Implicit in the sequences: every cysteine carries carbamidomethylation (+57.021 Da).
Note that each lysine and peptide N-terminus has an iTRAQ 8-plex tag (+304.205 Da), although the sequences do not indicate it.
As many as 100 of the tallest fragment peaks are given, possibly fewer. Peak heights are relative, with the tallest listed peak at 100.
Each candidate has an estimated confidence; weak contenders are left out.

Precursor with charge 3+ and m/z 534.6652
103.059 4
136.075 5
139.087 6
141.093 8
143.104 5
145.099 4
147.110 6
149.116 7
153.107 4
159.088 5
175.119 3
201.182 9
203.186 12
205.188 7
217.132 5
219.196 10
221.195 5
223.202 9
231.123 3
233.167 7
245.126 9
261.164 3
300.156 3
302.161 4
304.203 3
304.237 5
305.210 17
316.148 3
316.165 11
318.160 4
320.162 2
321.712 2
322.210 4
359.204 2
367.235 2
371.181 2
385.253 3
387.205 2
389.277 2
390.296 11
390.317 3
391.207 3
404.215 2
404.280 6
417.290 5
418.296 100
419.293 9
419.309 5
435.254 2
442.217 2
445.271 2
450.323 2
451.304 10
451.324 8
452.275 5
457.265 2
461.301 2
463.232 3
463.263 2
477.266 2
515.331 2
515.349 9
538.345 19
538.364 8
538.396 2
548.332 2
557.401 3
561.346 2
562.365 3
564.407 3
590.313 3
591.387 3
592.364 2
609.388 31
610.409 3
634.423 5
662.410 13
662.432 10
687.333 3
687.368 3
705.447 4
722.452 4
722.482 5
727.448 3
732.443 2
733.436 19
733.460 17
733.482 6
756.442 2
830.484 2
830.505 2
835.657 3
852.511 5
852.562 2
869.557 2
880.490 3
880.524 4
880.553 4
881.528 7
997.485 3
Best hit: IPFAFIASK
How sure: confident
Alternative assignments: n/a
Modifications: only the fixed ones; Chemical formula: C64[13C]14H124N16[15N]2O17; Theoretical neutral mass: 1600.9802 Da; Bond coverage: 8 of 8; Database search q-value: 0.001; Organism: Felis catus; Neutral mass: 1600.974 Da
Annotated peaks:
mz,ion
418.296,b1
609.388,y3
538.345,y2
733.460,b4
662.410,b3
316.165,int PFA
390.296,a1
515.349,b2
451.324,y1
634.423,a3
852.511,y5-17
722.482,y4
880.524,b5
705.447,y4-17
261.164,y2-17(2+)
591.387,y3-18
463.232,int PFAF
592.364,y3-17
869.557,y5

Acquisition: Biological source: Felis catus. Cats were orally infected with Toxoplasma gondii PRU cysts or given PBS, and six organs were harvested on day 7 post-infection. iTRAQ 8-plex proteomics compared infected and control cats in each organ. Conditions of this sample: time: 7 days post-infection. Proteolytic enzyme: trypsin. The mass spectrometer was TripleTOF 5600.